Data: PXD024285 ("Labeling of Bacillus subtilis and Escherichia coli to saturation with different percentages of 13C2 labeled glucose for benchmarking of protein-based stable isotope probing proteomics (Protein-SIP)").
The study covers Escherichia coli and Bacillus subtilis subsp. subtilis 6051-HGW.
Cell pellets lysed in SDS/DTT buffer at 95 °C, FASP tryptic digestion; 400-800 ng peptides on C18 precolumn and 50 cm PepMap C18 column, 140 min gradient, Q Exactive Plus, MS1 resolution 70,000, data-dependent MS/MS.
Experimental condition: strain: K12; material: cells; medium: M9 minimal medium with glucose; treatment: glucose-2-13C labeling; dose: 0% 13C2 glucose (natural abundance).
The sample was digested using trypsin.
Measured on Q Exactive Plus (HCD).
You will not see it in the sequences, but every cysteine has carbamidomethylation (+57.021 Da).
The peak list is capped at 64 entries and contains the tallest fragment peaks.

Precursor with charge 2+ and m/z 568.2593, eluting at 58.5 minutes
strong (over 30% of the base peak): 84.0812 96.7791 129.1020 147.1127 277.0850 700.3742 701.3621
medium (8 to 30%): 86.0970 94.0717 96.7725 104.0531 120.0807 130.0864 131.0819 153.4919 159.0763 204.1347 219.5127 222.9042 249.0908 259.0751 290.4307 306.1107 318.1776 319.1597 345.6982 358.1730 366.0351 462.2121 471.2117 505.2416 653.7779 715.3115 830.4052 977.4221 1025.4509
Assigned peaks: y1 +K at 147.11 | y2 +G at 204.13 | y3 +N[Deamidated] at 319.16 | y4 +W at 505.24 | y6 +PV at 701.36 | y7 +E at 830.41 | y8 +M[Oxidation] at 977.42 | b2 +SA at 159.08 | b3 +M[Oxidation] at 306.11 | y1-H2O at 129.10 | y1-NH3 at 130.09 | a2 at 131.08 | immonium K-NH3 at 84.08 | immonium M at 104.05
Putative IDs:
* SAM[Oxidation]EPVWN[Deamidated]GK (highly likely, 95%)
Modified residues: oxidation on M3 and deamidation on N8
Elemental formula: C49H74N12O17S
Calculated monoisotopic mass: 1134.5016 Da
Precursor mass error: +2.2 ppm
Matched intensity: 50%
Bonds covered: 7 of 9
From protein: Dihydrolipoyllysine-residue acetyltransferase component of pyruvate dehydrogenase complex (aceF, P06959)
Residues: 578-587
Organism: Escherichia coli
Measured neutral mass: 1134.504 Da
Order not shown by the fragments: S1-A2, P5-V6